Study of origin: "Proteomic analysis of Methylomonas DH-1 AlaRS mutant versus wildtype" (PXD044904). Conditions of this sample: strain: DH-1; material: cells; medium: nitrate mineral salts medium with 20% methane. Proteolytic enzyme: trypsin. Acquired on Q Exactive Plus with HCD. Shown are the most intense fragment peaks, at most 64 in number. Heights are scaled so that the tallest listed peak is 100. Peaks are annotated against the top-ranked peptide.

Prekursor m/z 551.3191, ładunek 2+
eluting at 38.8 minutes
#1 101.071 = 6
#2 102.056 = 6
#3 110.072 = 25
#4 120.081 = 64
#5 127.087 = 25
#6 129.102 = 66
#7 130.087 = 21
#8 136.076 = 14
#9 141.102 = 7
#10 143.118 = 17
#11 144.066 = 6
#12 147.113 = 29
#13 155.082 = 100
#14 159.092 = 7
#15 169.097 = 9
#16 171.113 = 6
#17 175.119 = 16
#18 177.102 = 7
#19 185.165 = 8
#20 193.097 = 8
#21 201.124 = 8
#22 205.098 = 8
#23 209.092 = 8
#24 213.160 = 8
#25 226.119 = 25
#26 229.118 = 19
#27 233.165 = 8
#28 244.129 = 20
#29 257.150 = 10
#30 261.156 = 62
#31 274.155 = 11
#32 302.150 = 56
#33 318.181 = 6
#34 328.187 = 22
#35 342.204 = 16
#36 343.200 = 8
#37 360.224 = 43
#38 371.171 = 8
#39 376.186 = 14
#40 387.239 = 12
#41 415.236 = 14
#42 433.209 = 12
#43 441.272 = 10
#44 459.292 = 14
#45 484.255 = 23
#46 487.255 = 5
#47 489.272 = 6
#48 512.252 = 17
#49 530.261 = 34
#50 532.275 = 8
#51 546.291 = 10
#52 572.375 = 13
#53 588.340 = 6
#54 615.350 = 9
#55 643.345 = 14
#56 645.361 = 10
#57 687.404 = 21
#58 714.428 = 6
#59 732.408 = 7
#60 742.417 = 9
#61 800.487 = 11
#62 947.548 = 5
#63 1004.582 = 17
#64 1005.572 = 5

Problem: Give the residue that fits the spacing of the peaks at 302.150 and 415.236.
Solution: That is a gap of 113.086, so it matches leucine or isoleucine (L/I) (residue mass 113.084).

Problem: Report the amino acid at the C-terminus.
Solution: It is lysine (K).

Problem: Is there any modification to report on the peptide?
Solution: No, nothing to report.

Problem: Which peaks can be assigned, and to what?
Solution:
147.11 → y1+
261.16 → y2+
360.22 → y3+
459.29 → y4+
572.38 → y5+
687.40 → y6+
800.49 → y7+
947.55 → y8+
1004.58 → y9+
155.08 → b2+
302.15 → b3+
415.24 → b4+
530.26 → b5+
643.35 → b6+
742.42 → b7+
129.10 → y1-H2O+
130.09 → y1-NH3+
244.13 → y2-NH3+
343.20 → y3-NH3+
512.25 → b5-H2O+
127.09 → a2+
274.16 → a3+
387.24 → a4+
615.35 → a6+
177.10 → internal GF-CO
185.17 → internal LV-CO
201.12 → internal LD-CO
205.10 → internal GF
213.16 → internal LV
229.12 → internal LD
318.18 → internal GFL
328.19 → internal DLV
342.20 → internal LDL
376.19 → internal FLD
433.21 → internal GFLD
441.27 → internal LDLV
489.27 → internal FLDL
120.08 → immonium F

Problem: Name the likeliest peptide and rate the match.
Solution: PGFLDLVVNK, probability 0.99

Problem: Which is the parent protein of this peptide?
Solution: Probable phosphoketolase (EDE11_12520, A0ABY2CHR1, Methylomonas methanica), residues 548 to 557 (not unique: other genes encoding it, 4).